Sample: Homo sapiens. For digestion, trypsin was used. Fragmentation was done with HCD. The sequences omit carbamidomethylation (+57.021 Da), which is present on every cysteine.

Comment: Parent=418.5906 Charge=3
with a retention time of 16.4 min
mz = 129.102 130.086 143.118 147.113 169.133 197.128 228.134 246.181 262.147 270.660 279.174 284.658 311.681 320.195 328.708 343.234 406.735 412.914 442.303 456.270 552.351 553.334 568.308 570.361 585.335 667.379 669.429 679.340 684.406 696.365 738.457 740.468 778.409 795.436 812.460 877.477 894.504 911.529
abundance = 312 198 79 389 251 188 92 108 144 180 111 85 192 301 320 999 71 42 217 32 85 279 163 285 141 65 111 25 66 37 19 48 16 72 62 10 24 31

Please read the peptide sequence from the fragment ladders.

The precursor appears at m/z 418.5906 with charge 3+; its neutral mass is 1252.750 Da.

Series: y; read from: C-terminus; start: water plus a proton (19.018):
y1 147.113: +128.095 = K
y2 246.181: +99.068 = V
y3 343.234: +97.053 = P
y4 442.303: +99.069 = V
y5 570.361: +128.058 = Q
y6 669.429: +99.068 = V
y7 740.468: +71.039 = A
From the final y ion to the full peptide (MH+): 513.29 = residues left unassigned

b fragments, read from the N-terminus, starting with one proton (1.007):
b? 585.335: +584.328 = residues left unassigned
b? 684.406: +99.071 = V
b? 812.460: +128.054 = Q
b? 911.529: +99.069 = V
What is left from the last b ion to MH+ less water: 324.22 = residues left unassigned

These steps get as far as <513.29>AVQVPVK, leaving the gaps open.

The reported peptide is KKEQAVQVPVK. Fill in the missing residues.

513.29 Da is KKEQ, whose residues add up to 513.291.
Whole peptide: calculated 1252.750 Da, measured 1252.750.

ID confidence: secure
Assigned peaks: 147.11: y1+; 246.18: y2+; 343.23: y3+; 442.30: y4+; 570.36: y5+; 669.43: y6+; 740.47: y7+; 129.10: b2++; 585.34: b5+; 684.41: b6+; 812.46: b7+; 406.74: b7++; 911.53: b8+; 456.27: b8++; 130.09: y1-NH3+; 553.33: y5-NH3+; 568.31: b5-NH3+; 284.66: b5-NH3++; 667.38: b6-NH3+; 795.44: b7-NH3+; 894.50: b8-NH3+; 412.91: p-NH3+++; 169.13: internal-VP-CO; 197.13: internal-VP; 228.13: internal-VQ